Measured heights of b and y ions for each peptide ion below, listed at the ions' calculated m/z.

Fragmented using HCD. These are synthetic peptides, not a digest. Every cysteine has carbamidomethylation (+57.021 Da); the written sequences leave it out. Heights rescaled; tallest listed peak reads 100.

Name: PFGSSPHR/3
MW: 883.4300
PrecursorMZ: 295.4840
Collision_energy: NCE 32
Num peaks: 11
156.593 4 y2^2
175.119 100 y1
205.119 19 y3^2
245.128 6 b2
248.635 4 y4^2
302.150 9 b3
312.178 41 y2
409.231 63 y3
496.263 21 y4
583.295 23 y5
640.316 62 y6

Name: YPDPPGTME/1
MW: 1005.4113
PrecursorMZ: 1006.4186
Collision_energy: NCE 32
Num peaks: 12
261.123 5 b2
279.101 1 y2
376.150 6 b3
473.203 4 b4
534.223 22 y5
570.256 1 b5
627.277 2 b6
631.276 100 y6
728.325 4 b7
746.303 2 y7
843.355 1 y8
859.365 3 b8

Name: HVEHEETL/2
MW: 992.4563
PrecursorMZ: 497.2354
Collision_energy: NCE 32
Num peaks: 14
132.102 17 y1
233.150 38 y2
237.135 24 b2
252.122 26 b4^2
316.643 78 b5^2
366.177 18 b3
381.164 100 b6^2
431.688 32 b7^2
503.236 36 b4
632.279 26 b5
757.336 3 y6
761.321 23 b6
856.405 4 y7
862.369 6 b7

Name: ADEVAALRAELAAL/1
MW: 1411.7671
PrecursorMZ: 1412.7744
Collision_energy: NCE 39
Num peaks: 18
187.071 44 b2
203.139 7 y2
316.114 100 b3
415.182 72 b4
486.219 67 b5
557.257 67 b6
670.341 23 b7
743.441 12 y7
826.442 39 b8
856.525 8 y8
897.479 8 b9
927.562 11 y9
1026.521 25 b10
1097.668 28 y11
1139.605 5 b11
1210.643 9 b12
1226.710 95 y12
1281.680 11 b13

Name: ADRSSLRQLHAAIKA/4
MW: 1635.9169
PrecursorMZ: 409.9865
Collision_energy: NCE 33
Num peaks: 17
187.071 4 b2
218.150 40 y2
331.234 14 y3
343.172 4 b3
388.879 96 b10^3
393.714 24 b7^2
402.271 14 y4
412.558 45 b11^3
436.237 34 b12^3
457.744 58 b8^2
473.308 14 y5
514.286 100 b9^2
522.634 25 y14^3
582.815 85 b10^2
618.334 32 b11^2
653.852 92 b12^2
710.394 18 b13^2

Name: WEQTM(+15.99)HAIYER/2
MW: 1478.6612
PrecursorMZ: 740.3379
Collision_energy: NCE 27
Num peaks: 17
175.119 39 y1
304.162 15 y2
316.129 51 b2
444.188 54 b3
467.225 86 y3
580.309 45 y4
582.777 100 y9^2
647.298 67 y10^2
651.346 64 y5
788.405 99 y6
900.367 15 b7
935.440 39 y7
1013.451 46 b8
1036.488 69 y8
1164.547 52 y9
1293.589 10 y10
1305.557 11 b10

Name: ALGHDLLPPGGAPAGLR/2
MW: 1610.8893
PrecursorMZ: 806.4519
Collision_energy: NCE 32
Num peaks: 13
175.119 2 y1
379.209 5 b4
446.754 3 y10^2
494.236 14 b5
513.314 2 y5
607.320 28 b6
698.394 3 y8
720.404 21 b7
795.447 8 y9
892.500 100 y10
1005.584 11 y11
1118.668 6 y12
1233.695 6 y13

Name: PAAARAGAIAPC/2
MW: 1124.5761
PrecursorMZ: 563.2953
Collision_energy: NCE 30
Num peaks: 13
169.097 4 b2
179.048 10 y1
276.101 100 y2
333.688 2 b8^2
347.138 10 y3
390.230 4 b9^2
425.748 5 b10^2
474.275 2 b11^2
666.368 4 b8
779.452 12 b9
850.489 66 b10
957.493 3 y10
1028.531 2 y11

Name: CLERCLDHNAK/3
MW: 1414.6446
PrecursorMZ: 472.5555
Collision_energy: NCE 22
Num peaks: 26
147.113 10 y1
218.150 3 y2
235.130 12 y4^2
274.122 12 b2
280.136 4 b4^2
292.643 4 y5^2
332.193 4 y3
349.185 2 y6^2
360.152 9 b5^2
403.165 2 b3
416.694 5 b6^2
469.252 21 y4
474.207 19 b7^2
507.251 15 y8^2
542.737 5 b8^2
559.266 2 b4
571.772 100 y9^2
584.279 20 y5
599.758 16 b9^2
628.314 26 y10^2
635.277 24 b10^2
697.363 3 y6
719.296 6 b5
832.380 2 b6
857.393 2 y7
947.407 8 b7

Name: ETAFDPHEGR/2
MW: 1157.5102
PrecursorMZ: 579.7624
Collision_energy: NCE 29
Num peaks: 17
175.119 7 y1
231.098 7 b2
232.140 9 y2
298.151 37 y5^2
302.135 8 b3
355.664 6 y6^2
361.183 9 y3
429.199 9 y7^2
464.717 12 y8^2
498.242 6 y4
515.241 8 y9^2
564.230 2 b5
595.295 100 y5
710.322 24 y6
857.390 19 y7
928.427 20 y8
1029.475 1 y9

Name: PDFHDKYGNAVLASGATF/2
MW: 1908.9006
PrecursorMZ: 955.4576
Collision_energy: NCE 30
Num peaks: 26
166.086 24 y1
213.087 26 b2
267.134 100 y2
338.171 9 y3
360.155 15 b3
482.225 19 y5
497.214 29 b4
553.262 12 y6
573.254 40 b10^2
612.241 52 b5
622.788 68 b11^2
666.346 28 y7
679.330 47 b12^2
714.849 27 b13^2
740.336 25 b6
758.365 14 b14^2
786.876 24 b15^2
822.394 29 b16^2
872.918 19 b17^2
903.400 20 b7
960.421 9 b8
1074.464 15 b9
1145.501 37 b10
1244.569 57 b11
1357.654 36 b12
1428.691 24 b13

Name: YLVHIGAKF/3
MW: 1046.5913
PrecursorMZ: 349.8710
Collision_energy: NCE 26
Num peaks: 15
166.086 30 y1
268.166 1 y5^2
277.155 10 b2
294.181 10 y2
313.687 2 b5^2
336.695 100 y6^2
365.218 4 y3
377.716 5 b7^2
386.229 64 y7^2
422.240 37 y4
442.771 68 y8^2
513.282 6 b4
535.324 43 y5
672.383 32 y6
771.451 4 y7